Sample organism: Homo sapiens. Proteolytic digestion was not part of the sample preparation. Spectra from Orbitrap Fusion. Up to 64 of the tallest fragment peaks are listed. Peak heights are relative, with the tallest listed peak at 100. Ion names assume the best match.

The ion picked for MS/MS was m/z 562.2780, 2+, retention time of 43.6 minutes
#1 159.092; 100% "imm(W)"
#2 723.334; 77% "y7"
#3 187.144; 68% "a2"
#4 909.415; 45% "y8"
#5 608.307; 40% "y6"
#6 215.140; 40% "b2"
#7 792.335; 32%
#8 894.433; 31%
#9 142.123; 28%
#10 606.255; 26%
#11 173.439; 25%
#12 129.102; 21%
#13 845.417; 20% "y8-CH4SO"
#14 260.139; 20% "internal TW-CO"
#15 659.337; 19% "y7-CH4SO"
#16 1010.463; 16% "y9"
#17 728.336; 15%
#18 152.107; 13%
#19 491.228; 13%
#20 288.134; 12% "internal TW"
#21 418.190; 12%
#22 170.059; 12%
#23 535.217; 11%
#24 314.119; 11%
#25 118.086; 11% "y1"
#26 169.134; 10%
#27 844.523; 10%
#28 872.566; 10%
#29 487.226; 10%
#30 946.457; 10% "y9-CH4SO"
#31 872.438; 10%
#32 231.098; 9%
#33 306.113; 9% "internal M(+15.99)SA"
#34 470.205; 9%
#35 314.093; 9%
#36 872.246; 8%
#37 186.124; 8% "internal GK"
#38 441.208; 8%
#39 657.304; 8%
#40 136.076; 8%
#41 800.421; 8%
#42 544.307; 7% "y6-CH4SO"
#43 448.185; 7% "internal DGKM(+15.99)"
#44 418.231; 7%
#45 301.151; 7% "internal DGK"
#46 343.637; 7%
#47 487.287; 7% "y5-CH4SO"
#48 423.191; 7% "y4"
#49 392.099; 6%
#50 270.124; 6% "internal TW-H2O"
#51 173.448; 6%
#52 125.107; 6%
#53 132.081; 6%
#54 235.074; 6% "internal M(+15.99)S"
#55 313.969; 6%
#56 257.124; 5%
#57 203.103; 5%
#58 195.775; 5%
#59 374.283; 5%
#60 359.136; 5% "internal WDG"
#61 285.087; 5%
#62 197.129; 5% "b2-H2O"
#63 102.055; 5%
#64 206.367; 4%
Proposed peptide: LTWDGKM(+15.99)SAV
Estimated confidence: 0.99
Molecular formula: C49H78N12O16S | Precursor mass error: +3.1 ppm | Bond coverage: 6 of 9 | Taxon: Homo sapiens | Neutral mass: 1122.541 Da | Order not shown by the fragments: G5-K6, M7-A9